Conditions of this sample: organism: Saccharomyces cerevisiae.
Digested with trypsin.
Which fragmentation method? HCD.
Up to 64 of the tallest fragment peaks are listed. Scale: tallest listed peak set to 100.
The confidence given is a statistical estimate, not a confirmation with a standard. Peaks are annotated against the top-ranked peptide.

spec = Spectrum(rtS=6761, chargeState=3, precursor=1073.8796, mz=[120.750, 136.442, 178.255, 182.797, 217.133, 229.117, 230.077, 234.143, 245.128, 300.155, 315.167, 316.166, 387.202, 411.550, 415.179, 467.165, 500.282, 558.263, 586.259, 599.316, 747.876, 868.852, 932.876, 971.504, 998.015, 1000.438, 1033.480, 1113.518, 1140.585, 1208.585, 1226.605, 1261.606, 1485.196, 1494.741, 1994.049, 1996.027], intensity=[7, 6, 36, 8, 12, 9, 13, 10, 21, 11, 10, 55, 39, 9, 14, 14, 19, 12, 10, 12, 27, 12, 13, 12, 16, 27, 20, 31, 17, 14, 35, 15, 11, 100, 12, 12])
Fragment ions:
234.143,y2 +SK
599.316,y5 +HID
1140.585,y10
1494.741,y13 +PEQ
747.876,y13++
1994.049,y18
230.077,b3 +N[+0.9840]GG
586.259,b6 +LGW
1000.438,b10
1113.518,b11 +I
1226.605,b12 +I
1208.585,b12-H2O
558.263,a6
217.133,int PF-CO
229.117,int DL
245.128,int PF
300.155,int LDA
316.166,int PFA
387.202,int PFAA
415.179,int DLDA
500.282,int PFAAI
ID: N[+0.9840]GGLGWDLDAIIPFAAIPEQGIELEHIDSK, probability 85%
Modifications: deamidation on N1; Elemental formula: C146H223N35O47; Calculated mass: 3218.6136 Da; Share of listed intensity explained: 71%; Backbone bonds with an ion: 9 of 29; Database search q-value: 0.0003; Observed mass: 3218.617 Da; Residues whose order the peaks leave open: N1-G3, L4-W6, D7-A10, P13-I17, P18-Q20, G21-E25, H26-D28, S29-K30